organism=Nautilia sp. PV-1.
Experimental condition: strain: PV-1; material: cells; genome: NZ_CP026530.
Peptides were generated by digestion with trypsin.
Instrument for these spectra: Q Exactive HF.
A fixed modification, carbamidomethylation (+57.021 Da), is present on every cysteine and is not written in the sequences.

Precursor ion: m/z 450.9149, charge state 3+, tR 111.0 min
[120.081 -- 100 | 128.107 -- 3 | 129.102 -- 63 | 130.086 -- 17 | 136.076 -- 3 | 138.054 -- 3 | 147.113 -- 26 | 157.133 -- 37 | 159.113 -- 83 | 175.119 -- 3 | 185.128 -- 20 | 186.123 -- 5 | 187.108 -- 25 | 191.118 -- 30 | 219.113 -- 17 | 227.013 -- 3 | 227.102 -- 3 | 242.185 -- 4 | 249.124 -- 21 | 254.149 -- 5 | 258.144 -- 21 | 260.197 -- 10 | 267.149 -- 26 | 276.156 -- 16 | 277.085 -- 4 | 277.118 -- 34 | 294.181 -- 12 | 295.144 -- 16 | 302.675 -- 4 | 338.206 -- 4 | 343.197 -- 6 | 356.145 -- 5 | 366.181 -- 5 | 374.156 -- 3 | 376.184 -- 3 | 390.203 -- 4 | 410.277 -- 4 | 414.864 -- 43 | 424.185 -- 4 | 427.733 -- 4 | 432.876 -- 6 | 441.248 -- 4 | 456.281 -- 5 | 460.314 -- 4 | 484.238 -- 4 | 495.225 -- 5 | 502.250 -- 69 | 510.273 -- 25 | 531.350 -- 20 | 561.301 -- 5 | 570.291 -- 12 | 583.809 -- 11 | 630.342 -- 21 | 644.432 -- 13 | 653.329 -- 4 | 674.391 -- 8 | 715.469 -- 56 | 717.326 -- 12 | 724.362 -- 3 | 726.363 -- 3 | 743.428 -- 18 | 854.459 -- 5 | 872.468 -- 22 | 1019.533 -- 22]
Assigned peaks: 147.113: y1, 276.156: y2, 502.250: y4, 630.342: y5, 743.428: y6, 872.468: y7, 1019.533: y8, 510.273: y8 2+, 583.809: y9 2+, 185.128: b2, 129.102: y1-H2O, 130.086: y1-NH3, 258.144: y2-H2O, 484.238: y4-H2O, 854.459: y7-H2O, 427.733: y7-H2O 2+, 157.133: a2, 191.118: AF-CO internal, 219.113: AF internal, 227.102: PE internal, 242.185: IK internal, 249.124: FE-CO internal, 267.149: FF-CO internal, 277.118: FE internal, 295.144: FF internal, 356.145: PEE internal, 366.181: AFF internal, 390.203: FEI internal, 424.185: FFE internal, 495.225: AFFE internal, 120.081: immonium F
Candidate sequences: {"IAFFEIKPEEK": "secure"}
Chemical formula: C65H99N13O18
Backbone bonds with an ion: 8 of 10
Observed mass: 1349.723 Da
Residues whose order the peaks leave open: I1-A2, P8-E9
Probable second peptide in the scan: SVAIASLIK [z=2] - 187.108: b2, 260.197: y2, 460.314: y4, 531.350: y5, 644.432: y6, 715.469: y7